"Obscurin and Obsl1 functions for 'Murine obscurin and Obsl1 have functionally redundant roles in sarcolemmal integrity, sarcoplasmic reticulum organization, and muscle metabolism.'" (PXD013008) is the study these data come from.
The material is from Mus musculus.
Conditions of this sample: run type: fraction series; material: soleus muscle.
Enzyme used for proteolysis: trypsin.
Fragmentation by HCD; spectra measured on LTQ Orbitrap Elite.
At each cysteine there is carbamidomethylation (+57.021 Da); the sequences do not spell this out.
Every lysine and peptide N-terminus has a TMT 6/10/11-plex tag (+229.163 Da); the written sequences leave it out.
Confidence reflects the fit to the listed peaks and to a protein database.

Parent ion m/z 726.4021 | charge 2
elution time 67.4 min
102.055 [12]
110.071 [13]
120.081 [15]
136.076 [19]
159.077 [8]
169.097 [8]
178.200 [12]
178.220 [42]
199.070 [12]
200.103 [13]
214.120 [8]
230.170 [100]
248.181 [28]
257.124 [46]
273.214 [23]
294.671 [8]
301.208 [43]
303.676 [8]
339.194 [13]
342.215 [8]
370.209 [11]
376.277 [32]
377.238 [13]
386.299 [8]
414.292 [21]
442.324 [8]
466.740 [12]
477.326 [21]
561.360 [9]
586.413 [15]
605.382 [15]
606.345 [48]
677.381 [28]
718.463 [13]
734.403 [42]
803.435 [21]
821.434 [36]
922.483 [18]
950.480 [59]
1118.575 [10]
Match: FTQAGSEVSALL
Conf.: 99%
Elemental formula: C62[13C]4H107N14[15N]O21; Calculated mass: 1450.7870 Da; Precursor mass error: +1.8 ppm; Matched intensity: 49%; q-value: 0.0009; From protein: ATP synthase F(1) complex catalytic subunit beta, mitochondrial (Atp5f1b, P56480); Location: 311-322; Termini: one end was not made by the enzyme; Stretches of unproven order: T2-Q3, V8-L12
Marked peaks:
377.238  b1+
606.345  b3+
677.381  b4+
734.403  b5+
821.434  b6+
950.480  b7+
1118.575  b9-H2O+
922.483  a7+
257.124  internal QAG
102.055  imm. E
120.081  imm. F
230.170  whole tag